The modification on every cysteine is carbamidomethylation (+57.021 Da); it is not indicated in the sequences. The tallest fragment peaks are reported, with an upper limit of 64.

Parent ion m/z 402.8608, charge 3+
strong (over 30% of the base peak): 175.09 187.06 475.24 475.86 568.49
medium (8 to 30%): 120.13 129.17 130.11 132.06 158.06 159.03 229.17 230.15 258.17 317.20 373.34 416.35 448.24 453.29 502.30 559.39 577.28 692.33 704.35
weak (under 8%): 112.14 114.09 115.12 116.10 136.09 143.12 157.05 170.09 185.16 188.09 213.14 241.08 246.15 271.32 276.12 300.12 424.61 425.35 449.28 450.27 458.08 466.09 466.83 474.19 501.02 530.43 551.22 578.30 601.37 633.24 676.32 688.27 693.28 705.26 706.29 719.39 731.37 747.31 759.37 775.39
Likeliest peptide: AWTRDEMAAR, probability 99%
Mods: none
Calculated monoisotopic mass: 1205.5611 Da
Intensity explained: 50%
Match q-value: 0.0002
Neutral mass: 1205.561 Da
Order not shown by the fragments: T3-R4
Labelled peaks: y1 (175.09) | y2 (246.15) | y3 (317.20) | y4 (448.24) | y5 (577.28) | y6 (692.33) | y8++ (475.24) | y9++ (568.49) | b2 (258.17) | b6 (759.37) | y1-NH3 (158.06) | y2-NH3 (229.17) | y3-NH3 (300.12) | y9-H2O++ (559.39) | a2 (230.15) | immonium W (159.03) | y4 iso1 (449.28) | y5 iso1 (578.30) | y6 iso1 (693.28)

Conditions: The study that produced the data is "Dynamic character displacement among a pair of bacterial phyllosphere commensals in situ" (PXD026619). The study's record names Rhizobium sp. Leaf68 and Sphingomonas sp. Leaf257. The proteins had been digested by trypsin. Fragmentation: HCD; instrument: Orbitrap Fusion. Fragment tolerance: 0.5 m/z.